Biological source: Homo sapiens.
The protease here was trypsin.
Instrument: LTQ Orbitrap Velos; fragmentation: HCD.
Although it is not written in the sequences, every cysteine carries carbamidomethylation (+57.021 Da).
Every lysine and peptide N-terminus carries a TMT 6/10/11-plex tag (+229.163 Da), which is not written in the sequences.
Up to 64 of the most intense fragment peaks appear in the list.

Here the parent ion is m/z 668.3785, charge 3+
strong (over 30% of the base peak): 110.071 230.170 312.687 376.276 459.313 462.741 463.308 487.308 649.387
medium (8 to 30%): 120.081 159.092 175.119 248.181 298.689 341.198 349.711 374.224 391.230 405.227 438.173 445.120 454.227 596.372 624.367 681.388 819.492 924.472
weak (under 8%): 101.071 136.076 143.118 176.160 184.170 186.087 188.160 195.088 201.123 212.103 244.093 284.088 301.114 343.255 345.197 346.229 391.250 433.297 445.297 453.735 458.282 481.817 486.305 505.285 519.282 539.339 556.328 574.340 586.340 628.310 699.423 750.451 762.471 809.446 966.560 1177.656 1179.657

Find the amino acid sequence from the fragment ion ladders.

In neutral form, the 3+ precursor at m/z 668.3785 has a mass of 2002.114 Da.

From the C-terminus, the y series, with water plus one proton (19.018) as its origin:
y1 376.276: +357.258 = K(+229.16)
y2 463.308: +87.032 = S
y3 649.387: +186.079 = W
y4 762.471: +113.084 = L/I
y5 819.492: +57.021 = G
y6 966.560: +147.068 = F
Whole peptide (MH+) minus the last y ion: 1036.56 = an unassigned stretch

b fragments, read from the N-terminus, starting with one proton (1.007):
b2 374.224: +373.217 = a gap that could be G + S, after taking off the terminal +229.16
b3 487.308: +113.084 = L/I
b4 624.367: +137.059 = H
b5 681.388: +57.021 = G
b6 809.446: +128.058 = Q
b7 924.472: +115.026 = D

The complement of y 966.560 lies 113.10 from b 924.472: L/I

What the steps support is <gap 373.217>LHGQDLFGLWSK; they leave the rest open. Each L may be isoleucine.

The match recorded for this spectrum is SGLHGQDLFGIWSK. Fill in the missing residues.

[TMT6plex]-SG weighs 373.216, for the gap of 373.217.
Calculated mass 2002.104 Da; observed 2002.114 Da.

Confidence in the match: 99%
Annotation: 101.071 [imm Q], 110.071 [imm H], 120.081 [imm F], 159.092 [imm W], 186.087 [int. GQ], 195.088 [int. HG], 230.170 [tag ion], 244.093 [int. QD], 301.114 [int. GQD], 312.687 [b(4)²⁺], 341.198 [b(5)²⁺], 346.229 [a(2)], 374.224 [b(2)], 376.276 [y(1)], 405.227 [b(6)²⁺], 438.173 [int. HGQD], 445.297 [y(2)-H2O], 453.735 [b(7)-H2O²⁺], 454.227 [b(7)-NH3²⁺], 459.313 [a(3)], 462.741 [b(7)²⁺], 463.308 [y(2)], 487.308 [b(3)], 519.282 [b(8)²⁺], 596.372 [a(4)], 624.367 [b(4)], 649.387 [y(3)], 681.388 [b(5)], 762.471 [y(4)], 809.446 [b(6)], 819.492 [y(5)], 924.472 [b(7)], 966.560 [y(6)], 1177.656 [y(8)-NH3]